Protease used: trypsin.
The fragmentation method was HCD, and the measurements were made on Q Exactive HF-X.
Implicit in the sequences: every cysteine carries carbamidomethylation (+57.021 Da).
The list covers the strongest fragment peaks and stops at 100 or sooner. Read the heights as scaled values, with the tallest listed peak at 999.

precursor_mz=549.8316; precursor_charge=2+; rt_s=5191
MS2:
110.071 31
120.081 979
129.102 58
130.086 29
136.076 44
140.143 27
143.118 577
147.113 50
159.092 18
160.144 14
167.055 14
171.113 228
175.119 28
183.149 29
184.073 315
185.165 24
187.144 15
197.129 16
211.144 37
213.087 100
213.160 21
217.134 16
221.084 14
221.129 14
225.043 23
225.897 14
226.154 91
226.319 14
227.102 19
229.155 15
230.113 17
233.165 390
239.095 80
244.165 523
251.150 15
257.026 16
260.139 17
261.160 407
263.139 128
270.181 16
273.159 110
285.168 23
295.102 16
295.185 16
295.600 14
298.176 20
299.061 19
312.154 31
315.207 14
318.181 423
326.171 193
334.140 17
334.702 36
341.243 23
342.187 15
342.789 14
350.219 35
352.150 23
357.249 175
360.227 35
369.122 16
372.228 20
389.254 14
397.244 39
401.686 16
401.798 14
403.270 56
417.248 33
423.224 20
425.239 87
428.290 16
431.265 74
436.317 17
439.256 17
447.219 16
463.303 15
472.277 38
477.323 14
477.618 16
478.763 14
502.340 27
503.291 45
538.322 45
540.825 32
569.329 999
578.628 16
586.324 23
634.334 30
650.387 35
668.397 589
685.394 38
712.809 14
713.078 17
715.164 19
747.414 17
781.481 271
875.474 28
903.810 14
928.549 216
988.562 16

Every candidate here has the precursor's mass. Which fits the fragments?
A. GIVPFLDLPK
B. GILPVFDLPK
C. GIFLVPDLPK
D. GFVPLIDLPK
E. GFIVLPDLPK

C, i.e. GIFLVPDLPK. Matched b and y ions per candidate: 7 for A, 6 for B, 13 for C, 4 for D and 9 for E.

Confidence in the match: 0.99
What each peak is:
147.113 → y1
244.165 → y2
357.249 → y3
472.277 → y4
569.329 → y5
285.168 → y5++
668.397 → y6
334.702 → y6++
781.481 → y7
928.549 → y8
171.113 → b2
318.181 → b3
431.265 → b4
129.102 → y1-H2O
130.086 → y1-NH3
226.154 → y2-H2O
650.387 → y6-H2O
143.118 → a2
403.270 → a4
540.825 → precursor-H2O++
183.149 → int. LP-CO
185.165 → int. LV-CO
197.129 → int. VP
211.144 → int. LP
213.087 → int. PD
213.160 → int. LV
233.165 → int. IF-CO
261.160 → int. IF
312.154 → int. VPD
326.171 → int. PDL
360.227 → int. FLV
423.224 → int. PDLP
425.239 → int. LVPD
120.081 → imm F